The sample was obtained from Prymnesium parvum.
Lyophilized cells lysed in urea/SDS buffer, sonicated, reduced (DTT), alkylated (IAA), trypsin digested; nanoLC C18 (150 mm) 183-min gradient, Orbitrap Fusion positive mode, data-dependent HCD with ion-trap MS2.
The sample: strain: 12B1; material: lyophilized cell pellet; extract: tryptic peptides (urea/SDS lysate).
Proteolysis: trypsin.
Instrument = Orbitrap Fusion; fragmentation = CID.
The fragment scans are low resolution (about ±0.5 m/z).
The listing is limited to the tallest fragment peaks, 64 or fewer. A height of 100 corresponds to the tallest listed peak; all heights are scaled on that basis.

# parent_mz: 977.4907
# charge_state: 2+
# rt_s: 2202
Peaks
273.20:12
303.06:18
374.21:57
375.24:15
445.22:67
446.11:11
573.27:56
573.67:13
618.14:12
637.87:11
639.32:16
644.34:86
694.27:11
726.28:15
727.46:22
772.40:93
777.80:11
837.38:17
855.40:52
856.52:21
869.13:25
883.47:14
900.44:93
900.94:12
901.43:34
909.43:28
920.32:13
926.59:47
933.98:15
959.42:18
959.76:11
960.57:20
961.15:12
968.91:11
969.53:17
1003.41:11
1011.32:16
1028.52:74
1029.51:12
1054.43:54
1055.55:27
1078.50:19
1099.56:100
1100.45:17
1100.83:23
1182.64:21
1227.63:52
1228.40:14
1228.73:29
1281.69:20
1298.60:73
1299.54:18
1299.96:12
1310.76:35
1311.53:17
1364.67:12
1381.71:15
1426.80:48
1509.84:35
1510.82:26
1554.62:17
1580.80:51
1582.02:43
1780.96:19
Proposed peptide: LSAQQQAQAQQQAQAAQR
Certainty: 0.99
Runners-up: none
PTMs: none
Calculated mass: 1952.9776 Da
Mass error: -5.5 ppm
Matched intensity: 75%
Bonds covered: 13 of 17
Source protein: RNA helicase (AB1Y20_017100, A0AB34IBQ4)
Protein's organism: Prymnesium parvum
Order taken from the database: L1-Q4, Q17-R18
Assignments: y10 (1099.56) | y8 (900.44) | y7 (772.40) | y6 (644.34) | y9 (1028.52) | y12 (1298.60) | y4 (445.22) | y3 (374.21) | y5 (573.27) | b10 (1054.43) | b8 (855.40) | y11 (1227.63) | b15 (1580.80) | y13 (1426.80) | b9 (926.59) | b14 (1509.84) | b12 (1310.76) | b9-NH3 (909.43) | b10 isotope (1055.55) | b14 isotope (1510.82) | b7 (727.46) | b11 (1182.64) | b8 isotope (856.52) | y12-NH3 (1281.69) | y2 (303.06) | y12 isotope (1299.54) | y10 isotope (1100.45) | b8-H2O (837.38) | b6-NH3 (639.32) | b13 (1381.71) | y3 isotope (375.24) | y8-NH3 (883.47) | b13-NH3 (1364.67) | y9 isotope (1029.51) | y4 isotope (446.11) | y14^2 (777.80)